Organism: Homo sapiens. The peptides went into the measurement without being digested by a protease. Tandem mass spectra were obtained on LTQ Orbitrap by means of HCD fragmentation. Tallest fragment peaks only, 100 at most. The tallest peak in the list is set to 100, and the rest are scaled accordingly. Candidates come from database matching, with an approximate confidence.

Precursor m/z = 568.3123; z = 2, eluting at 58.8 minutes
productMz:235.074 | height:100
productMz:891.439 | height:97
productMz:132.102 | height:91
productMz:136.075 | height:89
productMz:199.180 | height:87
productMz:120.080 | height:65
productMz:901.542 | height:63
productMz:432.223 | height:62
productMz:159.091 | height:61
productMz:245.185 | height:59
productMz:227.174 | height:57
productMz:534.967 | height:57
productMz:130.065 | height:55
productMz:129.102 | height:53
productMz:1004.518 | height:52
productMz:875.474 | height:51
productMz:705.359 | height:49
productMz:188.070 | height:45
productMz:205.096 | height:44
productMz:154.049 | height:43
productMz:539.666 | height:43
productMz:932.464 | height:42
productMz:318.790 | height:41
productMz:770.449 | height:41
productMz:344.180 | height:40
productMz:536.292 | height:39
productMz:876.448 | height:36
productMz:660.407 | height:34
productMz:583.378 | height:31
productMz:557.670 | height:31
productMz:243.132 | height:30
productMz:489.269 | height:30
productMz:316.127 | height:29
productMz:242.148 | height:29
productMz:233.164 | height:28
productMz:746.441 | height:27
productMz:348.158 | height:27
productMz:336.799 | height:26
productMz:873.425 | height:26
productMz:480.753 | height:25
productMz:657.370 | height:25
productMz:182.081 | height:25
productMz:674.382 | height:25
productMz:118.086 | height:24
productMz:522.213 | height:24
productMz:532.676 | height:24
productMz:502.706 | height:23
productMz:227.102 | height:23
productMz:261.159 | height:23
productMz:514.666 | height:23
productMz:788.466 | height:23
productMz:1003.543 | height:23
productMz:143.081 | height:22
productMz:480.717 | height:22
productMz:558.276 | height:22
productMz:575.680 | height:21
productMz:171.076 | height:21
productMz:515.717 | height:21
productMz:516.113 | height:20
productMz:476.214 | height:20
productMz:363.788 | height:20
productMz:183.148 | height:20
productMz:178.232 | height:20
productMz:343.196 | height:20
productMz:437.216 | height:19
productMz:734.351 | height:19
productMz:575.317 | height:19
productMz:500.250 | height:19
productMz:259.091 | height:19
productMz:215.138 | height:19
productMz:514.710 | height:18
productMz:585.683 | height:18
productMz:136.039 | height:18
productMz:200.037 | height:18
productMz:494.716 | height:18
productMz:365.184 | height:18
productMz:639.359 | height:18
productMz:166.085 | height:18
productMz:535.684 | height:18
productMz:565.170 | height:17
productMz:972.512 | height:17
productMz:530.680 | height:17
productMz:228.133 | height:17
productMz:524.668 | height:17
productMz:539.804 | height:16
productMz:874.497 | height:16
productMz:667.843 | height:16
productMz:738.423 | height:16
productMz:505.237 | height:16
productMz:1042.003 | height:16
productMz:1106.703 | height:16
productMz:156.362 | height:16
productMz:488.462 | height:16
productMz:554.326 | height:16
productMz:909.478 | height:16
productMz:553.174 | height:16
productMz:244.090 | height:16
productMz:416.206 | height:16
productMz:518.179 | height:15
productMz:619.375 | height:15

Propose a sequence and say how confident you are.
SM(ox)LQKTWLL - 99%

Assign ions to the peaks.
{"y1": 132.102, "imm W": 159.091, "b2-64": 171.076, "y2-18": 227.174, "b2": 235.074, "y2": 245.185, "b6-18(2+)": 344.180, "b3": 348.158, "b7-18(2+)": 437.216, "b4": 476.214, "y5": 660.407, "b6": 705.359, "y6-18": 770.449, "y6": 788.466, "b7-18": 873.425, "b7": 891.439, "y7": 901.542, "b8": 1004.518}

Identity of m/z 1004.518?
Peak at m/z 1004.518, assigned b8: the first 8 residues (SMLQKTWL), charge 1+.